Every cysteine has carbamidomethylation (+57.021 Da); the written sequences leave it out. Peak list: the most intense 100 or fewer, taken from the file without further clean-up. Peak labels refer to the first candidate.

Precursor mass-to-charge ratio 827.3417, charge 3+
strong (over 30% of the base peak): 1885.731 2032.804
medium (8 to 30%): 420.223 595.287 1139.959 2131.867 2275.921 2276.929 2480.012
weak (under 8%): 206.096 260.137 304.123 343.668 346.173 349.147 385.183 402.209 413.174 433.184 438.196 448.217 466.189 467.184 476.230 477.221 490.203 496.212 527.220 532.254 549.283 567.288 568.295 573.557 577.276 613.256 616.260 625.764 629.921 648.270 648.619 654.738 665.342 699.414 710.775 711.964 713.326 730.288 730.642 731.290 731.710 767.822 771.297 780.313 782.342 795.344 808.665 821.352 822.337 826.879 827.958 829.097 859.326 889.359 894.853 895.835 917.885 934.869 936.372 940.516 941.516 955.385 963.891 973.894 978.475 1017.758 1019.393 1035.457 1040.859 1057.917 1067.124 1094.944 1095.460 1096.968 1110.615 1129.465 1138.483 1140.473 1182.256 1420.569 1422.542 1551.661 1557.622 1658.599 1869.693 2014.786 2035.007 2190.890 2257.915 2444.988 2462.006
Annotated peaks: 476.230 is y3 +WDR; 648.270 is y5 +GD; 795.344 is y6 +F; 955.385 is y7 +C; 1420.569 is y11; 710.775 is y11^2; 1557.622 is y12 +H; 859.326 is y13^2 +C; 894.853 is y14^2 +A; 1885.731 is y15 +P; 2032.804 is y16 +F; 2131.867 is y17 +V; 1094.944 is y18^2 +G; 2275.921 is y19 +S; 1138.483 is y19^2; 349.147 is b4; 448.217 is b5 +V; 595.287 is b6 +F; 2190.890 is b19; 934.869 is y15-17^2; 2014.786 is y16-18; 1057.917 is y17-17^2; 2257.915 is y19-18; 1129.465 is y19-18^2; 577.276 is b6-18; 936.372 is b17-18^2; 420.223 is a5; 821.352 is parent-18^3; 2480.012 is parent; 466.189 is int. PACH; 2276.929 is y19 iso1
Peptide candidates: {"GFSGVFPACHPCHACFGDWDR": "firm"}
Mods: only the fixed ones
Molecular formula: C109H146N32O30S3
Precursor mass error: -0.5 ppm
Bond coverage: 14 of 20
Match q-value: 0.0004

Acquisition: The sample analysed here came from Mus musculus. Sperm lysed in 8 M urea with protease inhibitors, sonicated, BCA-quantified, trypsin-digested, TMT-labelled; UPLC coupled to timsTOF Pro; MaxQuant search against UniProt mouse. Recorded for this sample: material: sperm from caudal epididymis; time: 8 weeks old; multiplexed genotypes: Tmem232 knockout and wild type. Digest: trypsin. MS used: timsTOF Pro. Processing: isotope clusters collapsed and converted to charge 1; other peaks left as measured.